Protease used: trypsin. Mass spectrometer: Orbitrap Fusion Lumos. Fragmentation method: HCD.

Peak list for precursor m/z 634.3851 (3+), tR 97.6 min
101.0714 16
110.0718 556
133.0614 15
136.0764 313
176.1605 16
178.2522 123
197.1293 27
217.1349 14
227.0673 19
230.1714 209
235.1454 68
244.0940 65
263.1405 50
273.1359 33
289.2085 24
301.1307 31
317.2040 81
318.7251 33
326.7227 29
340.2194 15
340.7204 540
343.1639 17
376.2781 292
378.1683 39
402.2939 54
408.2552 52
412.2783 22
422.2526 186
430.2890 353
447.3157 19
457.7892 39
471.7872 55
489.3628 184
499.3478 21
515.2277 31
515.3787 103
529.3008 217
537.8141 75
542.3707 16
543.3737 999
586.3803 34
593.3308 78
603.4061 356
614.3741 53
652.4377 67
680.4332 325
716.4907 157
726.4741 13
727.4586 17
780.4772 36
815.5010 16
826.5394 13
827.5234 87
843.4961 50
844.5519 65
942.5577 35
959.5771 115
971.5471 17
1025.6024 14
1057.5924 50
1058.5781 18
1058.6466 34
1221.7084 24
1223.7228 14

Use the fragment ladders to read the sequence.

The precursor's neutral mass is 1900.133 Da, given m/z 634.3851 and charge 3+.

y ions read from the C-terminal end; the starting point is water plus a proton (19.018):
y1 376.2781: +357.2603 = K(+229.16)
y2 489.3628: +113.0847 = L/I
y3 603.4061: +114.0433 = N
y4 716.4907: +113.0846 = L/I
y5 844.5519: +128.0612 = Q
y6 959.5771: +115.0252 = D
y7 1058.6466: +99.0695 = V
y8 1221.7084: +163.0618 = Y
Remaining mass between the last y ion and MH+: 679.43 = residues not identified by this step

b ions: N-terminus first, starting mass one proton (1.007):
b1 317.2040: +316.1967 = S with the terminal +229.16
b2 430.2890: +113.0850 = L/I
b3 543.3737: +113.0847 = L/I
b4 680.4332: +137.0595 = H
b5 843.4961: +163.0629 = Y
b6 942.5577: +99.0616 = V
b7 1057.5924: +115.0347 = D

Spectrum assigned to [+229.1629]-SLIHYVDQINLK[+229.1629] (calc. 1900.119 Da). The mass differences alone cannot distinguish L from I.

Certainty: very high, 99%
Peak labels: 543.3737 (b3), 110.0718 (immonium H), 340.7204 (b4^2), 603.4061 (y3), 430.2890 (b2), 680.4332 (b4), 136.0764 (immonium Y), 376.2781 (y1), 529.3008 (b7^2), 230.1714 (whole tag), 422.2526 (b5^2), 489.3628 (y2), 716.4907 (y4), 959.5771 (y6), 515.3787 (a3), 827.5234 (y5-NH3), 317.2040 (b1), 593.3308 (b8^2), 235.1454 (internal-YV-CO), 652.4377 (a4), 844.5519 (y5), 244.0940 (internal-DQ), 471.7872 (b6^2), 402.2939 (a2), 263.1405 (internal-YV), 843.4961 (b5), 1057.5924 (b7), 378.1683 (internal-YVD), 942.5577 (b6), 1058.6466 (y7), 586.3803 (y3-NH3), 273.1359 (internal-HY-CO), 515.2277 (internal-HYVD), 301.1307 (internal-HY), 289.2085 (a1), 1221.7084 (y8), 412.2783 (b2-H2O), 343.1639 (internal-VDQ), 815.5010 (a5), 101.0714 (immonium Q)